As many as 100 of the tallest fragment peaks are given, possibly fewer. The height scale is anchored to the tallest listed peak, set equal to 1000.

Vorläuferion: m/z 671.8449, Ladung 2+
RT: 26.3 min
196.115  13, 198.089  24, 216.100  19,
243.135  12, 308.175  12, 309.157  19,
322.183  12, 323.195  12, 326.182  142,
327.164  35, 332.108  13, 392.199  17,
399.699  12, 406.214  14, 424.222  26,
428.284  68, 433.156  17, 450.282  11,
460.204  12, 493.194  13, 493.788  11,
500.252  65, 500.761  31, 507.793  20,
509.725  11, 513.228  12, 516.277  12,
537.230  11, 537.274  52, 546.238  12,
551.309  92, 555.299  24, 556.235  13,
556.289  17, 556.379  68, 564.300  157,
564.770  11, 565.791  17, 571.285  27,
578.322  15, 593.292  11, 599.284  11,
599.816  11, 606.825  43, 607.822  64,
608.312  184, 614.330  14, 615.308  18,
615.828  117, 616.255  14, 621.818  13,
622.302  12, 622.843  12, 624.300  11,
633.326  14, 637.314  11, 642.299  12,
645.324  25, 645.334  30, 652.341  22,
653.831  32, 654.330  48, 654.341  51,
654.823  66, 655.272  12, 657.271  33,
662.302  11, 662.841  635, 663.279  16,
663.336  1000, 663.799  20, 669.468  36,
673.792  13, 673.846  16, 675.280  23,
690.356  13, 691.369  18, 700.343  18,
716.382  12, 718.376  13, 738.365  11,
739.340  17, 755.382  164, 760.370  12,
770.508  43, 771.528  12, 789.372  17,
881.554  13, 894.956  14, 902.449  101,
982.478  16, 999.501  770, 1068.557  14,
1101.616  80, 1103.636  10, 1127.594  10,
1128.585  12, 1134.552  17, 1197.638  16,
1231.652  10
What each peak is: y2 322.183 | y4 537.274 | y5 608.312 | y6 755.382 | y7 902.449 | y8 999.501 | y8++ 500.252 | y9 1127.594 | y9++ 564.300 | y10++ 607.822 | b2 216.100 | y6-NH3 738.365 | y8-NH3 982.478 | y9-H2O++ 555.299 | b2-H2O 198.089 | b3-H2O 326.182 | b3-NH3 327.164 | b4-NH3 424.222 | b5-NH3 571.285 | prec-H2O++ 662.841 | prec-NH3++ 663.336
Candidate: QSKPFFASQFR (0.99)
Modified residues: none; Elemental formula: C63H91N17O16; Monoisotopic mass: 1341.6830 Da; Precursor mass error: -5.7 ppm; Intensity explained: 67%; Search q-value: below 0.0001; Protein match: SusC-like TonB-dependent receptor (NU08_1765, A0A444W0Q7); Location: 954-964; Precursor neutral mass: 1341.675 Da; Residues whose order the peaks leave open: S8-Q9, F10-R11

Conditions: Origin (species): Flavobacterium sp. F52. Sample conditions: strain: DSM2064 (UW101); material: whole cells; medium: minimal A medium with xyloglucan. The peptides come from proteins digested with trypsin. Tandem mass spectra were obtained on Orbitrap Fusion.